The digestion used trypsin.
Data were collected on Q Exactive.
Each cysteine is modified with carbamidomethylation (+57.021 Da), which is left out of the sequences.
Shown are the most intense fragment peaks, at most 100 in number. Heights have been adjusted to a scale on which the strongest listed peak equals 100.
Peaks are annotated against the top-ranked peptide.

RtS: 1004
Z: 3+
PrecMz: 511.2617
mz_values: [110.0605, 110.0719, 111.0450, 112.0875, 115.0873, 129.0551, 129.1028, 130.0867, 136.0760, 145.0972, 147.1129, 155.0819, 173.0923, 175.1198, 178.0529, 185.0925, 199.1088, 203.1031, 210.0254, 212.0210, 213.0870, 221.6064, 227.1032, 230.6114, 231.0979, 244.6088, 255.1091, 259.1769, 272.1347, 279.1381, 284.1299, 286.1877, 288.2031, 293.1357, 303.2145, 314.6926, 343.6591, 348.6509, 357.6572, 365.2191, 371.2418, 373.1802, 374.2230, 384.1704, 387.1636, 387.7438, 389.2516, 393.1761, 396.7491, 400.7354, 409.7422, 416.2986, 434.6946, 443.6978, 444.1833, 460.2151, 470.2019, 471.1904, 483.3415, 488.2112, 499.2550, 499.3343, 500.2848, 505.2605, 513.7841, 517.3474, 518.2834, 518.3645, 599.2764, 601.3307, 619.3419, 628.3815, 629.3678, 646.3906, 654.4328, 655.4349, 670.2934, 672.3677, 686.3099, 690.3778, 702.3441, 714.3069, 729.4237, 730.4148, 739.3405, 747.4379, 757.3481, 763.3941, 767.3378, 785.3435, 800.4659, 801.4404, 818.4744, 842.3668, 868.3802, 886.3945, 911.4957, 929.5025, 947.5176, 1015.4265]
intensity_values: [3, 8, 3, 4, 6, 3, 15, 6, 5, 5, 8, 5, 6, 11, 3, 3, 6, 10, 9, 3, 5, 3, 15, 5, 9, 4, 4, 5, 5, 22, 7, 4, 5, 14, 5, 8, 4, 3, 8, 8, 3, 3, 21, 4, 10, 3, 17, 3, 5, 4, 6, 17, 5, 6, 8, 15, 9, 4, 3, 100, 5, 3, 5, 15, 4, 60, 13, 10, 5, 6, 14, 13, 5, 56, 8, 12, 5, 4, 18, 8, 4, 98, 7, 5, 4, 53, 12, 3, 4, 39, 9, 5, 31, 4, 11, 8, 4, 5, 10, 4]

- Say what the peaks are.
  y1 +K = 147.1129; y2 +R = 303.2145; y3 +L = 416.2986; y4 +T = 517.3474; y4^2+ = 259.1769; y5 +E = 646.3906; y6 +T = 747.4379; y6^2+ = 374.2230; y7 +A = 818.4744; y7^2+ = 409.7422; y8 +E = 947.5176; b2 +DR = 272.1347; b3 +D = 387.1636; b4 +T = 488.2112; b4^2+ = 244.6088; b5^2+ +P = 293.1357; b6 +E = 714.3069; b6^2+ = 357.6572; b7 +A = 785.3435; b7^2+ = 393.1761; b8 +T = 886.3945; b8^2+ = 443.6978; b9 +E = 1015.4265; y1-H2O = 129.1028; y1-NH3 = 130.0867; y2-NH3 = 286.1877; y4-H2O = 499.3343; y5-H2O = 628.3815; y5-NH3 = 629.3678; y5-H2O^2+ = 314.6926; y6-H2O = 729.4237; y6-NH3 = 730.4148; y6-H2O^2+ = 365.2191; y7-H2O = 800.4659; y7-NH3 = 801.4404; y7-H2O^2+ = 400.7354; y8-H2O = 929.5025; y9-H2O^2+ = 513.7841; b2-NH3 = 255.1091; b4-H2O = 470.2019; b5-H2O^2+ = 284.1299; b6-H2O^2+ = 348.6509; b7-H2O = 767.3378; b7-H2O^2+ = 384.1704; b8-H2O = 868.3802; b8-H2O^2+ = 434.6946; a4 = 460.2151; a6 = 686.3099; a7 = 757.3481; prec-H2O^3+ = 505.2605; internal-AT-CO = 145.0972; internal-AT-H2O = 155.0819; internal-AT = 173.0923; internal-TP = 199.1088; internal-TE-CO = 203.1031; internal-TE-H2O = 213.0870; internal-PE = 227.1032; internal-TE = 231.0979; internal-TLR = 371.2418; internal-ETLR = 500.2848; Imm-R-NH3 = 112.0875

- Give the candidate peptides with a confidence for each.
  DRDTPEATETLRK - secure, 99%

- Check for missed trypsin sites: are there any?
  2 skipped, after R2 and R12.

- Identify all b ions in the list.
  b2, b3, b4, b5, b6, b7, b8 and b9.

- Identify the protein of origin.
  enoyl-[acyl-carrier-protein] reductase (FUG_LOCUS613, A0A2H3G8Q0, Gibberella zeae), residues 247 to 259.

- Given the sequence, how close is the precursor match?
  With a calculated m/z of 511.2619, the error comes to -0.3 ppm.